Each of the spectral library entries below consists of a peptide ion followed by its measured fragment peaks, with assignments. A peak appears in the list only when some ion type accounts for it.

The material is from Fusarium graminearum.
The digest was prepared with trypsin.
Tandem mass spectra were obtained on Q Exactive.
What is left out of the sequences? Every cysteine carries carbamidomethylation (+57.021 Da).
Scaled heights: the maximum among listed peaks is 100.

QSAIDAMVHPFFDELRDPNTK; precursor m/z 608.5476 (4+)
459.258 Th / 100 (y4)
740.371 Th / 84 (y12^2 iso1)
739.869 Th / 78 (y12^2)
799.391 Th / 45 (y13-18^2)
699.315 Th / 39 (b7-18)
798.383 Th / 32 (b8-18)
1478.731 Th / 30 (y12)
808.399 Th / 27 (y13^2)
568.274 Th / 26 (b6-18)
217.134 Th / 26 (internal PF-28)
318.113 Th / 26 (internal DAM)
497.237 Th / 21 (b5-18)
1234.609 Th / 21 (y10)
235.120 Th / 18 (internal HP)
604.298 Th / 17 (p-17^4)
245.129 Th / 17 (internal PF)
248.161 Th / 17 (y2)
300.156 Th / 15 (internal AID)
422.239 Th / 15 (y7^2)
237.135 Th / 14 (internal VH)
1381.683 Th / 13 (y11)
198.088 Th / 13 (b2-18)
368.176 Th / 11 (internal MVH)
691.346 Th / 10 (y11^2)
1087.542 Th / 10 (y9)
539.271 Th / 10 (y13^3)
731.363 Th / 10 (y12-17^2)
441.248 Th / 9 (y4-18)
417.182 Th / 9 (internal DAMV)
972.512 Th / 9 (y8)
269.125 Th / 9 (b3-18)
486.760 Th / 9 (y8^2)
677.993 Th / 9 (y17^3)
507.224 Th / 9 (internal PFFD)
187.072 Th / 8 (internal DA)
313.151 Th / 8 (internal PNT)
935.444 Th / 8 (b9-18)
216.099 Th / 8 (b2)
514.263 Th / 8 (internal DELR)
439.212 Th / 8 (internal AMVH)
212.104 Th / 7 (internal PN)
468.222 Th / 7 (b9-18^2)
843.474 Th / 7 (y7)
Match confidence: 99%

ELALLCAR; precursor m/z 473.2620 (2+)
86.097 Th / 100 (immonium L/I)
519.272 Th / 85 (y4)
215.140 Th / 74 (a2)
703.394 Th / 64 (y6)
406.188 Th / 50 (y3)
632.356 Th / 39 (y5)
243.135 Th / 21 (b2)
175.120 Th / 20 (y1)
157.134 Th / 16 (internal LA-28)
225.124 Th / 11 (b2-18)
389.161 Th / 10 (y3-17)
296.161 Th / 10 (b3-18)
246.157 Th / 10 (y2)
185.129 Th / 9 (internal LA)
102.056 Th / 9 (a1)
314.172 Th / 9 (b3)
84.045 Th / 7 (immonium E-18)
274.123 Th / 5 (internal LC)
199.181 Th / 5 (internal LL-28)
229.132 Th / 4 (y2-17)
502.246 Th / 4 (y4-17)
409.244 Th / 4 (b4-18)
133.043 Th / 4 (immonium C(cam))
232.076 Th / 3 (internal CA)
158.093 Th / 3 (y1-17)
260.140 Th / 3 (y4^2)
227.176 Th / 2 (internal LL)
316.683 Th / 2 (y5^2)
298.214 Th / 2 (internal LAL)
204.081 Th / 2 (internal CA-28)
387.207 Th / 2 (internal LLC)
345.161 Th / 2 (internal LCA)
112.087 Th / 1 (immonium R-17)
615.331 Th / 1 (y5-17)
Match confidence: 99%

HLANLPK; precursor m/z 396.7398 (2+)
110.072 Th / 100 (immonium H)
70.066 Th / 71 (immonium P)
244.166 Th / 70 (y2)
251.151 Th / 38 (b2)
223.156 Th / 36 (a2)
436.232 Th / 32 (b4)
86.097 Th / 27 (immonium L/I)
129.103 Th / 24 (y1-18)
549.316 Th / 21 (b5)
84.082 Th / 21 (immonium K-17)
147.113 Th / 20 (y1)
226.156 Th / 17 (y2-18)
299.172 Th / 15 (internal LAN)
521.321 Th / 14 (a5)
542.332 Th / 12 (y5)
655.415 Th / 7 (y6)
304.178 Th / 6 (b3-18)
130.087 Th / 6 (y1-17)
186.088 Th / 6 (internal AN)
322.188 Th / 6 (b3)
101.108 Th / 5 (immonium K)
357.251 Th / 4 (y3)
87.056 Th / 4 (immonium N)
532.294 Th / 3 (b5-17)
227.138 Th / 3 (y2-17)
471.298 Th / 2 (y4)
387.736 Th / 2 (p-18^2)
412.257 Th / 2 (internal LANL)
185.129 Th / 2 (internal LA)
388.231 Th / 1 (p-17^2)
525.302 Th / 1 (y5-17)
Match confidence: 99%

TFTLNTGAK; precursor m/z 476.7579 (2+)
221.129 Th / 100 (a2)
704.397 Th / 37 (y7)
120.081 Th / 32 (immonium F)
490.264 Th / 17 (y5)
197.129 Th / 17 (internal TL-18)
74.061 Th / 14 (a1)
603.346 Th / 13 (y6)
249.124 Th / 12 (b2)
101.072 Th / 12 (internal GA-28)
376.220 Th / 12 (y4)
147.114 Th / 10 (y1)
129.103 Th / 10 (y1-18)
275.172 Th / 9 (y3)
218.150 Th / 9 (y2)
86.097 Th / 8 (immonium L/I)
129.067 Th / 8 (internal GA)
130.087 Th / 7 (y1-17)
84.082 Th / 6 (immonium K-17)
344.158 Th / 4 (internal NTGA)
187.145 Th / 4 (internal TL-28)
87.056 Th / 3 (immonium N)
417.226 Th / 3 (y8-18^2)
473.237 Th / 3 (y5-17)
686.388 Th / 3 (y7-18)
216.098 Th / 3 (internal NT)
467.755 Th / 3 (p-18^2)
200.139 Th / 2 (y2-18)
851.462 Th / 2 (y8)
332.164 Th / 2 (b3-18)
215.140 Th / 2 (internal TL)
329.183 Th / 2 (internal TLN)
833.447 Th / 2 (y8-18)
Match confidence: 99%

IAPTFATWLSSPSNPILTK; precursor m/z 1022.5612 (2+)
1043.577 Th / 100 (y10)
869.511 Th / 74 (y8)
1156.661 Th / 73 (y11)
571.383 Th / 57 (y5)
1342.723 Th / 49 (y12)
956.543 Th / 48 (y9)
1443.794 Th / 48 (y13)
417.216 Th / 37 (internal APTF)
1514.844 Th / 25 (y14)
328.164 Th / 24 (internal PTF-18)
346.176 Th / 23 (internal PTF)
199.109 Th / 23 (internal PT)
181.098 Th / 18 (internal PT-18)
361.246 Th / 17 (y3)
704.342 Th / 17 (internal PTFATW)
518.263 Th / 16 (internal PTFAT)
601.339 Th / 14 (b6)
248.160 Th / 13 (y2)
921.500 Th / 10 (y17-18^2)
888.467 Th / 9 (b8)
270.145 Th / 8 (internal APT)
685.425 Th / 8 (y6)
171.113 Th / 8 (internal PT-28)
512.290 Th / 7 (b5-18)
684.374 Th / 7 (b7-18)
365.218 Th / 7 (b4-18)
553.368 Th / 7 (y5-18)
302.150 Th / 7 (internal TFA-18)
159.092 Th / 7 (immonium W)
851.499 Th / 6 (y8-18)
320.162 Th / 5 (internal TFA)
325.187 Th / 5 (internal NPI)
Match confidence: 99%